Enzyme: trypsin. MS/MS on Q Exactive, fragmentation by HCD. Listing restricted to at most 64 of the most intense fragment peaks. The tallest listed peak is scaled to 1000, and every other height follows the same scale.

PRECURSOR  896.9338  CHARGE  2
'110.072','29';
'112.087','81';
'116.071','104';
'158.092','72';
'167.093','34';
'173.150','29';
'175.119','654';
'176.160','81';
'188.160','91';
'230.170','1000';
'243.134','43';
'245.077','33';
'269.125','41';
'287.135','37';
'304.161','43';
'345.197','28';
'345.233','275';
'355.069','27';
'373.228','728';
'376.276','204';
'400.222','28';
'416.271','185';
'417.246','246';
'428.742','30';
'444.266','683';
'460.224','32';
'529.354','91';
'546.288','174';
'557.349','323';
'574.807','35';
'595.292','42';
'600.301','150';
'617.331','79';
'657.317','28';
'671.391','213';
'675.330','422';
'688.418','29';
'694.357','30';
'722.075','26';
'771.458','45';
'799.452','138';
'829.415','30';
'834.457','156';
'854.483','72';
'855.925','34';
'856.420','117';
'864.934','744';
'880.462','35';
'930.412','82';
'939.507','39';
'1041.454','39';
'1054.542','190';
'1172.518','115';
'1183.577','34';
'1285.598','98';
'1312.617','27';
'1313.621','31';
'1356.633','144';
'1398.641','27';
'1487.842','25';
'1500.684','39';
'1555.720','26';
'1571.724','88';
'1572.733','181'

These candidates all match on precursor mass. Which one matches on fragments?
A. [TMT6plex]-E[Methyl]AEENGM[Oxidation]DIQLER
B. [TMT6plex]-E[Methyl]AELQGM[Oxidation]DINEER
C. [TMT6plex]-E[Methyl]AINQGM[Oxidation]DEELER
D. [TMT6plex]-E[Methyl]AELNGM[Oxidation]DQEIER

[TMT6plex]-E[Methyl]AINQGM[Oxidation]DEELER, choice C. Matched b and y ions per candidate: 5 for A, 4 for B, 10 for C and 6 for D.

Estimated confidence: 0.90
Interpreted peaks: 175.119 = y1, 304.161 = y2, 417.246 = y3, 546.288 = y4, 675.330 = y5, 373.228 = b1, 444.266 = b2, 557.349 = b3, 671.391 = b4, 799.452 = b5, 158.092 = y1-NH3, 287.135 = y2-NH3, 400.222 = y3-NH3, 657.317 = y5-H2O, 930.412 = y8-CH4SO, 1172.518 = y10-CH4SO, 1285.598 = y11-CH4SO, 1356.633 = y12-CH4SO, 939.507 = b7-CH4SO, 1054.542 = b8-CH4SO, 1183.577 = b9-CH4SO, 1312.617 = b10-CH4SO, 345.233 = a1, 416.271 = a2, 529.354 = a3, 771.458 = a5, 864.934 = precursor-CH4SO^2+, 243.134 = int(EL), 245.077 = int(DE), 112.087 = imm(R-NH3), 230.170 = intact tag, 1313.621 = b10-CH4SO M+1